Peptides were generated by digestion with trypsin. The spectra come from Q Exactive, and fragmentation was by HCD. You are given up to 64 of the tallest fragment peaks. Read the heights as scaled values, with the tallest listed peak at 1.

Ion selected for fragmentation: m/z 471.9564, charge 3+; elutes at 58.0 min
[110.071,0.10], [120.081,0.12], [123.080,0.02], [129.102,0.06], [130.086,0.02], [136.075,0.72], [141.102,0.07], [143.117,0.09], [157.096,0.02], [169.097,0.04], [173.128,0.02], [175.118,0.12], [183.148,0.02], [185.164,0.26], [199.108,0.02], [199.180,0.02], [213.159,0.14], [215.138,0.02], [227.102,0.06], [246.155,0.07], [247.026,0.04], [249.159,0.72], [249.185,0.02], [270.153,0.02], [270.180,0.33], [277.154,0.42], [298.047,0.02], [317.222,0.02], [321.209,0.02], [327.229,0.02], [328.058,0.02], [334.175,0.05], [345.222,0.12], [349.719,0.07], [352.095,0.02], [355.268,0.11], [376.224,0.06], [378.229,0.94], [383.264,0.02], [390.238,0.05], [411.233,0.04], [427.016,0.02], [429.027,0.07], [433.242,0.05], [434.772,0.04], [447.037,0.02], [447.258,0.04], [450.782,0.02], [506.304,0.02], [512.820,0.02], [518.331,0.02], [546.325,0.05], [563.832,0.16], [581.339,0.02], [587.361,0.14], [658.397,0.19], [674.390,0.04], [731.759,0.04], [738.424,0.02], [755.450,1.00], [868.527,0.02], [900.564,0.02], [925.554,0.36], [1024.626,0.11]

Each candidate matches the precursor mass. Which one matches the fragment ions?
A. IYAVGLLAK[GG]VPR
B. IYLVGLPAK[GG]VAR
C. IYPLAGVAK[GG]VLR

B

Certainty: almost certain, 99%
Ion assignments: int(VG-CO) 129.102 | immonium Y 136.075 | int(PA-CO) 141.102 | int(VG) 157.096 | int(PA) 169.097 | y1 175.118 | int(LV-CO) 185.164 | int(LV) 213.159 | y2 246.155 | a2 249.159 | int(LVG) 270.180 | b2 277.154 | y3 345.222 | int(YLV) 376.224 | y6++ 378.229 | int(LVGL) 383.264 | b3 390.238 | int(PAK[GG]) 411.233 | int(YLVG) 433.242 | y7++ 434.772 | y9++ 512.820 | a5 518.331 | b5 546.325 | int(PAK[GG]VA) 581.339 | y4 587.361 | y5 658.397 | y6-NH3 738.424 | y6 755.450 | y7 868.527 | y8 925.554 | y9 1024.626